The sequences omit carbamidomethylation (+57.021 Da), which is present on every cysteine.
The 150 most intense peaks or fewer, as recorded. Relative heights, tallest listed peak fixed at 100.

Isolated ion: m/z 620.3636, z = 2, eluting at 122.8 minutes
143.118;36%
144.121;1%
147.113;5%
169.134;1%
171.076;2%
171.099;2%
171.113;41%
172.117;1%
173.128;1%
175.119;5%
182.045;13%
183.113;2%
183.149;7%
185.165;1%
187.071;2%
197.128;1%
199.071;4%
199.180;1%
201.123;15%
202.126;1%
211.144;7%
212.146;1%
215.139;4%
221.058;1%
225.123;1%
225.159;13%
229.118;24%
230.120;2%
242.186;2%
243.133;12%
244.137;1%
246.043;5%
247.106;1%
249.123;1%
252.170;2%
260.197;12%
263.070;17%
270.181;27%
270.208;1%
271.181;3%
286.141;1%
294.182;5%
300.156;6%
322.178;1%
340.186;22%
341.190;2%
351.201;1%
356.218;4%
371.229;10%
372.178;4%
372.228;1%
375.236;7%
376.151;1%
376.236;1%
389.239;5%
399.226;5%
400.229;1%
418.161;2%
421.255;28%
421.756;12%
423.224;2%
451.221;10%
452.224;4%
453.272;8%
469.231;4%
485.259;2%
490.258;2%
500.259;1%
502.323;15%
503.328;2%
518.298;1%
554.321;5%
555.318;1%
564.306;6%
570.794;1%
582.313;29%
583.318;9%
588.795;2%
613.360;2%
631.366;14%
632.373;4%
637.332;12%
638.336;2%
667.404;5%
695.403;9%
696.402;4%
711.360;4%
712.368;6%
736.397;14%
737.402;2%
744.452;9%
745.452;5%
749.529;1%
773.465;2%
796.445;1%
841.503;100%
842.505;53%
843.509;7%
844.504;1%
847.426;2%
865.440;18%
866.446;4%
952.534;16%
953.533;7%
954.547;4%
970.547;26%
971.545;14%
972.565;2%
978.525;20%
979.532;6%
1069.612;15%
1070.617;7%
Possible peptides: {"GLVEPLELELK": "99%"}
PTMs: none | Theoretical neutral mass: 1238.7122 Da | Explained intensity: 72% | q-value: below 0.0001 | From protein: RNA methyltransferase (B9G79_13820, A0A1Z3NAX0) | Protein's organism: Bdellovibrio bacteriovorus
Peak labels:
- 143.118: a2
- 144.121: a2 iso1
- 147.113: y1
- 171.113: b2
- 172.117: b2 iso1
- 183.149: internal-PL-CO
- 201.123: internal-VE-CO
- 202.126: internal-VE-CO iso1
- 211.144: internal-PL
- 212.146: internal-PL iso1
- 215.139: internal-LE-CO
- 225.123: internal-LE-H2O
- 229.118: internal-VE
- 230.120: internal-VE iso1
- 242.186: a3
- 243.133: internal-LE
- 244.137: internal-LE iso1
- 252.170: b3-H2O
- 260.197: y2
- 270.181: b3
- 271.181: b3 iso1
- 322.178: internal-EPL-H2O
- 340.186: internal-EPL
- 341.190: internal-EPL iso1
- 356.218: internal-LEL
- 371.229: y3-H2O
- 372.178: internal-ELE
- 389.239: y3
- 399.226: b4
- 400.229: b4 iso1
- 421.255: y7++
- 421.756: y7++ iso1
- 453.272: internal-PLEL
- 469.231: internal-EPLE
- 485.259: internal-LELE
- 502.323: y4
- 503.328: y4 iso1
- 582.313: internal-PLELE
- 583.318: internal-PLELE iso1
- 613.360: y5-H2O
- 631.366: y5
- 632.373: y5 iso1
- 744.452: y6
- 745.452: y6 iso1
- 841.503: y7
- 842.505: y7 iso1
- 843.509: y7 iso2
- 952.534: y8-H2O
- 953.533: y8-H2O iso1
- 970.547: y8
- 971.545: y8 iso1
- 1069.612: y9
- 1070.617: y9 iso1
Likely co-fragmented peptide: DM(ox)LEVFDISR, charge 2, m/z 620.80; its peaks: y1 175.119, b2 263.070, y3 375.236, b3 376.151, y4 490.258, y5 637.332, y6 736.397, y7 865.440, y8 978.525

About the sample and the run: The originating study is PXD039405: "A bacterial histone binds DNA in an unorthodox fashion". Conditions of this sample: organism: Bdellovibrio bacteriovorus; material: cells; extract: whole cell extract; method: Q Exactive, HCD, 120 min gradient. Digestion of the proteins employed trypsin. The fragments were produced by HCD.